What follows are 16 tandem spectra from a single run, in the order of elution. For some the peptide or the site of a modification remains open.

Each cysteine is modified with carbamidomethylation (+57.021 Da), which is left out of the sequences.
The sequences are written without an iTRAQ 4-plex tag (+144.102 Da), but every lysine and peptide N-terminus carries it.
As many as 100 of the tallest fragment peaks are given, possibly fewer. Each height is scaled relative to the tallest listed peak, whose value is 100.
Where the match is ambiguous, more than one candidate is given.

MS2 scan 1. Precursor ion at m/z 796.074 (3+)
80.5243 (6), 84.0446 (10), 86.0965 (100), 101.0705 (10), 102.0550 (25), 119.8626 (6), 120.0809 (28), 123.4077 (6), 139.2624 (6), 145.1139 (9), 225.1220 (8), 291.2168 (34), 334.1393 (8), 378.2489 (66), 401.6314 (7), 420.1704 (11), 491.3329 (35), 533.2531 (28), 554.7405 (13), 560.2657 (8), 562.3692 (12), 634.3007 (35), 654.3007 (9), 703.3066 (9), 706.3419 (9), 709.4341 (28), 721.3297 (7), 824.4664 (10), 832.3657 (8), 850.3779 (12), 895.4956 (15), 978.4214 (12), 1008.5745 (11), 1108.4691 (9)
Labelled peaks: 291.2168 [y1 +K], 378.2489 [y2 +S], 491.3329 [y3 +I], 562.3692 [y4 +A], 709.4341 [y5 +F], 824.4664 [y6 +D], 895.4956 [y7 +A], 1008.5745 [y8 +L], 420.1704 [b2 +CD], 533.2531 [b3 +I], 634.3007 [b4 +T], 721.3297 [b5 +S], 850.3779 [b6 +E], 978.4214 [b7 +Q], 832.3657 [b6-18], 334.1393 [internal ADF], 84.0446 [E-18 immonium], 86.0965 [L/I immonium], 101.0705 [Q immonium], 102.0550 [E immonium], 120.0809 [F immonium]
Suggested sequence: CDITSEQELSALADFAISK
Estimated confidence: firm
PTMs: only the fixed ones
Calculated monoisotopic mass: 2385.1977 Da
Share of listed intensity explained: 83%

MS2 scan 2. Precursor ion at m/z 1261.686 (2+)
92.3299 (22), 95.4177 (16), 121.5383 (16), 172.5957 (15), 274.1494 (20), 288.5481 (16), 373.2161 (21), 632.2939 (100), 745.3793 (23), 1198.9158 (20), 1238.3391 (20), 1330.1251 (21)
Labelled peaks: 274.1494 [b1 +E], 373.2161 [b2 +V], 632.2939 [b5 +SDG], 745.3793 [b6 +I]
Suggested sequence: EVSDGIIAPGYEEEALTILSK
Estimated confidence: tentative

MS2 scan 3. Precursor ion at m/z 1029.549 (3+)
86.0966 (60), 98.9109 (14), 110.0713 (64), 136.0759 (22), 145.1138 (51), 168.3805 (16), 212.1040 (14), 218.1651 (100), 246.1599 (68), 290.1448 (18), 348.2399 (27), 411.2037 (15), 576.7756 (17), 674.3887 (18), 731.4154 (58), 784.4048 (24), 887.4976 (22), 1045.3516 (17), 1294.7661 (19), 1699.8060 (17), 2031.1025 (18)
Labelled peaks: 348.2399 [y2 +GK], 674.3887 [y6], 731.4154 [y7 +G], 887.4976 [y9 +GV], 246.1599 [b1 +T], 784.4048 [b6], 218.1651 [a1], 212.1040 [internal PN], 86.0966 [L/I immonium], 110.0713 [H immonium], 136.0759 [Y immonium]
Suggested sequence: TPNQAQYIANILDHDITFGVGPAGTGK
Estimated confidence: tentative

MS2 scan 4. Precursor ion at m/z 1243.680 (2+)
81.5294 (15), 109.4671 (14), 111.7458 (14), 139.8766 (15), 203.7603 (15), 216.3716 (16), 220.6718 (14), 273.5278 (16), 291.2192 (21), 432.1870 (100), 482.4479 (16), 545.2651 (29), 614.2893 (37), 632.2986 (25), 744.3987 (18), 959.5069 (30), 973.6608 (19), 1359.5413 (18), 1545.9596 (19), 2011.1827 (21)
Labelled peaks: 291.2192 [y1 +K], 959.5069 [y7], 432.1870 [b3 +DGD], 545.2651 [b4 +I], 632.2986 [b5 +S], 614.2893 [b5-18]
Suggested sequence: DGDISILELNVTLPEAEELK
Estimated confidence: good
PTMs: only the fixed ones
Calculated monoisotopic mass: 2485.3407 Da
Share of listed intensity explained: 51%

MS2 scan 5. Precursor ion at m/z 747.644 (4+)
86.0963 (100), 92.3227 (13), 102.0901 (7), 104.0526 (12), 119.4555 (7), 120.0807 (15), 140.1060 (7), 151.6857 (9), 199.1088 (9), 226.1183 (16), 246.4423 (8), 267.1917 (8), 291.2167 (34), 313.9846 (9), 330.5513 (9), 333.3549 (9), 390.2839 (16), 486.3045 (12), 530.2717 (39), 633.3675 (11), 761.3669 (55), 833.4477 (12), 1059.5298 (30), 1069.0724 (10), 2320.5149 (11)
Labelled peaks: 291.2167 [y1 +K], 390.2839 [y2 +V], 633.3675 [y4 +NE], 833.4477 [y6 +AE], 1059.5298 [y8 +PE], 530.2717 [y8(2+)], 486.3045 [b3 +DLL], 761.3669 [b5 +CD], 226.1183 [internal PQ], 86.0963 [L/I immonium], 104.0526 [M immonium]
Suggested sequence: DLLCDPQTSGGLLLAVMPEAENEVK
Estimated confidence: good
PTMs: only the fixed ones
Calculated monoisotopic mass: 2986.5235 Da
Share of listed intensity explained: 72%

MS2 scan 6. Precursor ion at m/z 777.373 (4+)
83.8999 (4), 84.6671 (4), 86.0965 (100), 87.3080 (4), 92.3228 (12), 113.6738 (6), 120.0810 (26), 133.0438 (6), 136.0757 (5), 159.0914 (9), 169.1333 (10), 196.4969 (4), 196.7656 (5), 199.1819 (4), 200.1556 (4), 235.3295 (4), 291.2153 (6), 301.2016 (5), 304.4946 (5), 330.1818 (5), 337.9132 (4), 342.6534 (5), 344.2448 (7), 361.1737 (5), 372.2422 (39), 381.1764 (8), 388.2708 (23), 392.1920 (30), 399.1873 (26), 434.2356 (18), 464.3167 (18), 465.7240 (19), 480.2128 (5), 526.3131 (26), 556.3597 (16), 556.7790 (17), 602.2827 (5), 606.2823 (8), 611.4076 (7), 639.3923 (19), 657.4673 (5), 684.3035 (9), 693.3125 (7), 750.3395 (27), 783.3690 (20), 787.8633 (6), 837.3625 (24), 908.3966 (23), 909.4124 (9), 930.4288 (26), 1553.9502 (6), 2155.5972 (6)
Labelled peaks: 434.2356 [y4], 606.2823 [y6 +GD], 693.3125 [y7 +S], 750.3395 [y8 +G], 837.3625 [y9 +S], 908.3966 [y10 +A], 684.3035 [b5], 342.6534 [b5(2+)], 783.3690 [b6 +V], 392.1920 [b6(2+)], 930.4288 [b7 +F], 465.7240 [b7(2+)], 602.2827 [b9(2+) +IC], 787.8633 [b12(2+) +AWN], 330.1818 [y3-17], 399.1873 [internal PVSD], 86.0965 [L/I immonium], 120.0810 [F immonium], 133.0438 [C(cam) immonium], 159.0914 [W immonium]
Suggested sequence: GHESEVFICAWNPVSDLLASGSGDSTAR
Estimated confidence: good
PTMs: only the fixed ones
Calculated monoisotopic mass: 3105.4584 Da
Share of listed intensity explained: 57%

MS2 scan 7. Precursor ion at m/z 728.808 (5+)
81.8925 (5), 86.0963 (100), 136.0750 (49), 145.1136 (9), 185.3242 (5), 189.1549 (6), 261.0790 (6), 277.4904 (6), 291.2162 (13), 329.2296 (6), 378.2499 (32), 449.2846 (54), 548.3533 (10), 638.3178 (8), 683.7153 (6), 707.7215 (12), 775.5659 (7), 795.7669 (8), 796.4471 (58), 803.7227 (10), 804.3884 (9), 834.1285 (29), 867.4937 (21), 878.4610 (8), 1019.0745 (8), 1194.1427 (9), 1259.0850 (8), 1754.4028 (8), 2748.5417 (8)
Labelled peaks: 291.2162 [y1 +K], 378.2499 [y2 +S], 449.2846 [y3 +A], 548.3533 [y4 +V], 878.4610 [y8], 796.4471 [y15(2+)], 329.2296 [b2 +LA], 683.7153 [b18(3+)], 1194.1427 [b22(2+)], 834.1285 [b23(3+) +I], 86.0963 [L/I immonium], 136.0750 [Y immonium]
Suggested sequence: LAPAEDVRGALALVERNEAPLGIVYGSDAVASK
Estimated confidence: good
PTMs: only the fixed ones
Calculated monoisotopic mass: 3638.9875 Da
Share of listed intensity explained: 72%

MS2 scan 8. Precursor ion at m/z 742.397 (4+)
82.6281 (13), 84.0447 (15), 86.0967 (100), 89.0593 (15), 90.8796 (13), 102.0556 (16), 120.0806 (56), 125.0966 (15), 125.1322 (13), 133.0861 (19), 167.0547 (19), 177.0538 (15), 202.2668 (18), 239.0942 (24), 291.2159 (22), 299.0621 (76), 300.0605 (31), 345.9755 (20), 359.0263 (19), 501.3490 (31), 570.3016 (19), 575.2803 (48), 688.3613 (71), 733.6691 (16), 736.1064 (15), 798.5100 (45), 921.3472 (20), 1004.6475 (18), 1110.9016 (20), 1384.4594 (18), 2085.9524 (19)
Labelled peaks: 291.2159 [y1 +K], 501.3490 [y3 +PL], 798.5100 [y6 +PLS], 575.2803 [b4], 688.3613 [b5 +I], 84.0447 [E-18 immonium], 86.0967 [L/I immonium], 102.0556 [E immonium], 120.0806 [F immonium]
Suggested sequence: SDVEIPATVTAFSFEDDTVPLSPLK
Estimated confidence: tentative

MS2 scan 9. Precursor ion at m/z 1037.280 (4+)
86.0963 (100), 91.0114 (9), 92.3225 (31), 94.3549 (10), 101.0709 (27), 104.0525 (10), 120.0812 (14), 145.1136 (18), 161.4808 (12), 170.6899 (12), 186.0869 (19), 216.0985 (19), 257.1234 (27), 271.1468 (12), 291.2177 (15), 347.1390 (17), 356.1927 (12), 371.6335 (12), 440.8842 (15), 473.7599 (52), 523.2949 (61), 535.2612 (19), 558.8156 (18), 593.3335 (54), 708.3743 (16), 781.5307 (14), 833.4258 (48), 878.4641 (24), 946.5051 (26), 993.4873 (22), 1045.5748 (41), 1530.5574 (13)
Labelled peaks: 291.2177 [y1 +K], 593.3335 [y4 +SNT], 878.4641 [y7 +GID], 535.2612 [b4], 833.4258 [b7 +LGQ], 946.5051 [b8 +L], 1045.5748 [b9 +V], 186.0869 [internal GQ], 216.0985 [internal QS], 257.1234 [internal QQ], 347.1390 [internal MQS], 356.1927 [internal VAGQ], 86.0963 [L/I immonium], 101.0709 [Q immonium], 104.0525 [M immonium], 120.0812 [F immonium]
Suggested sequence: FAGDLGQLVAGQIMQSPAGQTQQGQALAATANGIDSNTK
Estimated confidence: tentative

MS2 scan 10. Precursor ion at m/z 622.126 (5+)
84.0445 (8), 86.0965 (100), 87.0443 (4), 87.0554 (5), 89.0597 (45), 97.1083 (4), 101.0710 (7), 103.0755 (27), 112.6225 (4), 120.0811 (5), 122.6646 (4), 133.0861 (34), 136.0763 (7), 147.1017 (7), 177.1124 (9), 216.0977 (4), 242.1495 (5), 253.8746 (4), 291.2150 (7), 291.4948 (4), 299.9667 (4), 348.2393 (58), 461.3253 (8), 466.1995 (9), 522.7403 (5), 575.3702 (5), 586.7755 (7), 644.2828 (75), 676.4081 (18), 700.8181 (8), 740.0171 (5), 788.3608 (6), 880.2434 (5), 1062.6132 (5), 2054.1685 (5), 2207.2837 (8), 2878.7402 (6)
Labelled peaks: 291.2150 [y1 +K], 348.2393 [y2 +G], 461.3253 [y3 +I], 575.3702 [y4 +N], 676.4081 [y5 +T], 466.1995 [b6(2+)], 522.7403 [b7(2+) +L], 586.7755 [b8(2+) +Q], 644.2828 [b9(2+) +D], 700.8181 [b10(2+) +I], 216.0977 [internal TN], 242.1495 [internal LQ], 84.0445 [E-18 immonium], 86.0965 [L/I immonium], 87.0554 [N immonium], 101.0710 [Q immonium], 136.0763 [Y immonium]
Suggested sequence: TVHCCELQDILQNQYSALITNIGK
Estimated confidence: good
PTMs: only the fixed ones
Calculated monoisotopic mass: 3105.5831 Da
Share of listed intensity explained: 63%

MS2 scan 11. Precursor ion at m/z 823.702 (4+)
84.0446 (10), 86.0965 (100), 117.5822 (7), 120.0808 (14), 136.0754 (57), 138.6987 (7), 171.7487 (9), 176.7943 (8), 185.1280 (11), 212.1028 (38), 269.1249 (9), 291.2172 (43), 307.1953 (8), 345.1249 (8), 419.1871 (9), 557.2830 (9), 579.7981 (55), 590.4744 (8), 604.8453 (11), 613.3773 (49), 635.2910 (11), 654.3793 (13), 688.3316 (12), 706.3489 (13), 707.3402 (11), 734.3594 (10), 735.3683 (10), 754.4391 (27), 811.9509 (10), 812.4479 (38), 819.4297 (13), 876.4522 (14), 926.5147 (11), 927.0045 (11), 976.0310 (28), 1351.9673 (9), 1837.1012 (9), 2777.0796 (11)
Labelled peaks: 291.2172 [y1 +K], 613.3773 [y5], 307.1953 [y5(2+)], 604.8453 [y11(2+)], 654.3793 [y12(2+) +V], 754.4391 [y14(2+) +SL], 811.9509 [y15(2+) +D], 706.3489 [b5], 819.4297 [b6 +L], 876.4522 [b7 +G], 688.3316 [b5-18], 185.1280 [internal AL], 212.1028 [internal PN], 269.1249 [internal GPN], 84.0446 [E-18 immonium], 86.0965 [L/I immonium], 120.0808 [F immonium]
Suggested sequence: TPESFLGPNAALVDLDSLVSRPGPTPPGAK
Estimated confidence: good
PTMs: only the fixed ones
Calculated monoisotopic mass: 3290.7754 Da
Share of listed intensity explained: 54%

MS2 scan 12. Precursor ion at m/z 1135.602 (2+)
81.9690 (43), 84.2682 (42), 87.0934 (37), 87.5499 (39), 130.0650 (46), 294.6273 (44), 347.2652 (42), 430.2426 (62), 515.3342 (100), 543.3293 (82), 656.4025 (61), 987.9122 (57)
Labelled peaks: 430.2426 [b3 +IDG], 543.3293 [b4 +I], 656.4025 [b5 +L], 515.3342 [a4]
Suggested sequence: IDGILLDLGVSSPQLDDAER
Estimated confidence: tentative

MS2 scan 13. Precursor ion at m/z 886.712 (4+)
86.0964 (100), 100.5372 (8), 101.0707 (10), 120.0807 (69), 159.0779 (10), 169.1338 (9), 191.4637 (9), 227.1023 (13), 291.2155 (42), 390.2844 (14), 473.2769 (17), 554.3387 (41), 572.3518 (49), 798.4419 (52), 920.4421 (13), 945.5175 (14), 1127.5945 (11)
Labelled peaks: 291.2155 [y1 +K], 390.2844 [y2 +V], 920.4421 [y6], 473.2769 [b3 +QLS], 572.3518 [b4 +V], 798.4419 [b6 +PE], 945.5175 [b7 +F], 554.3387 [b4-18], 159.0779 [internal GT], 227.1023 [internal PE], 86.0964 [L/I immonium], 101.0707 [Q immonium], 120.0807 [F immonium]
Suggested sequence: QLSVPEFISLPVGTVENQQGQDIDDNWVK
Estimated confidence: good
PTMs: only the fixed ones
Calculated monoisotopic mass: 3542.8137 Da
Share of listed intensity explained: 92%

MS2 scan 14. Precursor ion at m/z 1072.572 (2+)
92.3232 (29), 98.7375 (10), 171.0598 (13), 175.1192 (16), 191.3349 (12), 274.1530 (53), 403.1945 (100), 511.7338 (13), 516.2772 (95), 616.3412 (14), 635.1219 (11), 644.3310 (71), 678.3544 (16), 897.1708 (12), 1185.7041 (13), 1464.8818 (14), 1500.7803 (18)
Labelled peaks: 175.1192 [y1 +R], 678.3544 [y5], 1500.7803 [y13], 274.1530 [b1 +E], 403.1945 [b2 +E], 516.2772 [b3 +I], 644.3310 [b4 +Q], 616.3412 [a4]
Suggested sequence: EEIQPGDIVIIDQFIDR
Estimated confidence: good
PTMs: only the fixed ones
Calculated monoisotopic mass: 2143.1283 Da
Share of listed intensity explained: 75%

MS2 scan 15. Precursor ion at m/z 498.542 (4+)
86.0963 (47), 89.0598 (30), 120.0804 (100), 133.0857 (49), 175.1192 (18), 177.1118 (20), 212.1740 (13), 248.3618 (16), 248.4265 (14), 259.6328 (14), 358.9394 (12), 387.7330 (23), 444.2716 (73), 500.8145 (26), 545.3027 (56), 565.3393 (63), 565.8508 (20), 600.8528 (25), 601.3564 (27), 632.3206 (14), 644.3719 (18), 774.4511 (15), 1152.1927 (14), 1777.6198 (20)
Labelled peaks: 175.1192 [y1 +R], 545.3027 [y4 +QEL], 644.3719 [y5 +V], 774.4511 [b4], 387.7330 [b4(2+)], 444.2716 [b5(2+) +I], 500.8145 [b6(2+) +I], 565.3393 [b7(2+) +E], 600.8528 [b8(2+) +A], 86.0963 [L/I immonium], 120.0804 [F immonium], 601.3564 [b8(2+) isotope]
Suggested sequence: VKEEIIEAFVQELR
Estimated confidence: firm
PTMs: only the fixed ones
Calculated monoisotopic mass: 1990.1343 Da
Share of listed intensity explained: 68%

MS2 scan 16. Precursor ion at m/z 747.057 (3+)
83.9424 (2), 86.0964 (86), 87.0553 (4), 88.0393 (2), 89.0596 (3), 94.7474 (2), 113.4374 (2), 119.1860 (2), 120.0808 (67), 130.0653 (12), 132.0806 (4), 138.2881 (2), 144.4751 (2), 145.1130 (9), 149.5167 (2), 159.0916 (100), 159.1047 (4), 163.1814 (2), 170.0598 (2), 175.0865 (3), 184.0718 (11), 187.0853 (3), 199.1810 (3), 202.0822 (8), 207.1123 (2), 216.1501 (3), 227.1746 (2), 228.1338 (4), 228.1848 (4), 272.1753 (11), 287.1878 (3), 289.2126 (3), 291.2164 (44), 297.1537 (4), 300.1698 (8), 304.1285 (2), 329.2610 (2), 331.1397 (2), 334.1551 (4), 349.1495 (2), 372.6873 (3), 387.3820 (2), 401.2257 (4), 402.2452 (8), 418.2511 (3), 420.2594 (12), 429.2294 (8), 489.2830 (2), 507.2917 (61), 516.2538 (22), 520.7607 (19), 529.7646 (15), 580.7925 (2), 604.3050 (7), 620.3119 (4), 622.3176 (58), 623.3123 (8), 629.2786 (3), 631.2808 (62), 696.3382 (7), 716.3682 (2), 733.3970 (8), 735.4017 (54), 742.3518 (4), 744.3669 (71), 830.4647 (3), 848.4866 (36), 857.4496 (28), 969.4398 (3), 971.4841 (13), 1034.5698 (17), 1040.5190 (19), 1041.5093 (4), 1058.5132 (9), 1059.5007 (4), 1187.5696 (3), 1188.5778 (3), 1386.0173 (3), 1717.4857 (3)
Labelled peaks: 291.2164 [y1 +K], 420.2594 [y2 +E], 507.2917 [y3 +S], 622.3176 [y4 +D], 735.4017 [y5 +L], 848.4866 [y6 +L], 1034.5698 [y7 +W], 216.1501 [b1 +A], 287.1878 [b2 +A], 401.2257 [b3 +N], 516.2538 [b4 +D], 631.2808 [b5 +D], 744.3669 [b6 +L], 857.4496 [b7 +L], 971.4841 [b8 +N], 1058.5132 [b9 +S], 402.2452 [y2-18], 489.2830 [y3-18], 604.3050 [y4-18], 830.4647 [y6-18], 1040.5190 [b9-18], 1041.5093 [b9-17], 1187.5696 [b10-18], 1188.5778 [b10-17], 716.3682 [a6], 184.0718 [internal NS-18], 199.1810 [internal LL-28], 202.0822 [internal NS], 227.1746 [internal LL], 228.1338 [internal LN], 272.1753 [internal WL-28], 300.1698 [internal WL], 331.1397 [internal NSF-18], 334.1551 [internal FW], 349.1495 [internal NSF], 86.0964 [L/I immonium], 87.0553 [N immonium], 88.0393 [D immonium], 120.0808 [F immonium], 159.0916 [W immonium]
Suggested sequence: AANDDLLNSFWLLDSEK
Estimated confidence: firm
PTMs: only the fixed ones
Calculated monoisotopic mass: 2238.1412 Da
Share of listed intensity explained: 83%

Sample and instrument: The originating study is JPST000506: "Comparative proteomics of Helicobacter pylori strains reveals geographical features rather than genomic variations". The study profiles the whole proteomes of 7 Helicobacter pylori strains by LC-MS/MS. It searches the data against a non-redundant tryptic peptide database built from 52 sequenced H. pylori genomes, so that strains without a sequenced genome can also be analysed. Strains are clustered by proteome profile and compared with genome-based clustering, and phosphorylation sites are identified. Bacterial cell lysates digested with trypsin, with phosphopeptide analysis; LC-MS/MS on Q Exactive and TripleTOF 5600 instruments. Experimental condition: organism: Helicobacter pylori. The protease here was trypsin.